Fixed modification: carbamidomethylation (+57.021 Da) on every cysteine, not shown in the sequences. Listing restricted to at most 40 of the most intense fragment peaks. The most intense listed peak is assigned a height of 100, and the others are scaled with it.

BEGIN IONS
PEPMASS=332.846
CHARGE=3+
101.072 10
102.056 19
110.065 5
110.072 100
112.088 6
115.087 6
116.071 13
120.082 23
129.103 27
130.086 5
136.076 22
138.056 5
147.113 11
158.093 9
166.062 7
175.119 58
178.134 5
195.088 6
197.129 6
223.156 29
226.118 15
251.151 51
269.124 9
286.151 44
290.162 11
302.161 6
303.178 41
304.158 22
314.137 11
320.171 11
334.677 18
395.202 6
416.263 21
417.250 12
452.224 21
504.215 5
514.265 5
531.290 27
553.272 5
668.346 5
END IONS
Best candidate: HLSGGELQR, probability 98%
Modified residues: none | Calculated monoisotopic mass: 995.5148 Da | Intensity explained: 59% | Backbone bonds with an ion: 6 of 8 | Measured neutral mass: 995.516 Da
Assignments: imm H 110.072 | y1 175.119 | b2 251.151 | y2-NH3 286.151 | y2 303.178 | a2 223.156 | y3 416.263 | b5 452.224 | imm E 102.056 | b3-H2O 320.171 | imm Q 101.072 | y1-NH3 158.093 | b4 395.202 | imm R-NH3 112.088

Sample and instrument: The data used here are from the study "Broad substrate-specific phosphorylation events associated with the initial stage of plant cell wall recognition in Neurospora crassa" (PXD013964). The origin of the sample is Neurospora crassa. The sample: strain: FGSC 2489; genotype: wild type; medium: Vogel's salts, pre-grown on 2% sucrose; treatment: cellobiose; dose: 0.5%; time: 2 minute. The digestion used trypsin. The mass spectrometer was Q Exactive.